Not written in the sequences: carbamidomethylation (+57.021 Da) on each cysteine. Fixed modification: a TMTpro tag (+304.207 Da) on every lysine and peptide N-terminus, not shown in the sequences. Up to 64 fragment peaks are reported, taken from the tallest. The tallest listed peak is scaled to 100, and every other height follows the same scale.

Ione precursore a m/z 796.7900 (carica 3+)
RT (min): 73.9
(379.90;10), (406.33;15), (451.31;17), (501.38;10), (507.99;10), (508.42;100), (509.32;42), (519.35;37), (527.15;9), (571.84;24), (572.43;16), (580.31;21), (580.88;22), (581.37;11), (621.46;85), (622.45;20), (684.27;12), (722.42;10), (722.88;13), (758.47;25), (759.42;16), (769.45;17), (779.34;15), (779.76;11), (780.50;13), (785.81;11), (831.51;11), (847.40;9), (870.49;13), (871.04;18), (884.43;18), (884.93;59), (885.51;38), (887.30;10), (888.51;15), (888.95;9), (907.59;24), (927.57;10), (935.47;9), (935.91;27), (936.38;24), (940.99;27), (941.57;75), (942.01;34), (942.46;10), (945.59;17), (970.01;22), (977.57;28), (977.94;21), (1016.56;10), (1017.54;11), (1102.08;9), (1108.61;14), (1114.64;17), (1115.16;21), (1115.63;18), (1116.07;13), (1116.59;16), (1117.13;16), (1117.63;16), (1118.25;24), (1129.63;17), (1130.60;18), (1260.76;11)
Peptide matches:
1) TIPLTDNTVIEEHLGK [99%]
Modified residues: only the fixed ones
Formula: C94[13C]14H180N22[15N]4O33
Mass error: -3.2 ppm
Cleavages seen: 10 of 15
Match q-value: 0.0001
Protein match: Ribosomal protein uL30-like (RPL7L1, Q6DKI1)
Protein positions: 173-188
Precursor neutral mass: 2387.348 Da
Order taken from the database: P3-D6, N7-T8
Annotation: 379.90 y4^2; 406.33 b1; 451.31 y1; 501.38 b2-18; 508.42 y2; 509.32 y2 iso1; 519.35 b2; 580.88 b8^2; 621.46 y3; 622.45 y3 iso1; 722.42 y10^2; 758.47 y4; 759.42 y4 iso1; 870.49 y5-17; 884.93 b13^2; 887.30 y13^2 or y5; 927.57 b6-18; 935.91 y14^2; 940.99 b14^2; 945.59 b6; 1016.56 y6; 1129.63 y7

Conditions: This sample is of Homo sapiens origin. OOPS (AGPC phase partition) interfaces and inputs solubilised in RapiGest, reduced, alkylated, trypsin digested, TMTpro labelled, high-pH reverse-phase fractionated; nano-LC C18 on Orbitrap Eclipse, DDA with TMT MS2/MS3. Experimental condition: material: cultured cells; mixed conditions: mesothelioma patient-derived cell lines 7T, 8T, 13T and healthy primary control cells. Peptides were produced with trypsin as the protease. Fragmentation method: CID. Fragment masses are of low resolution, good to about 0.5 m/z.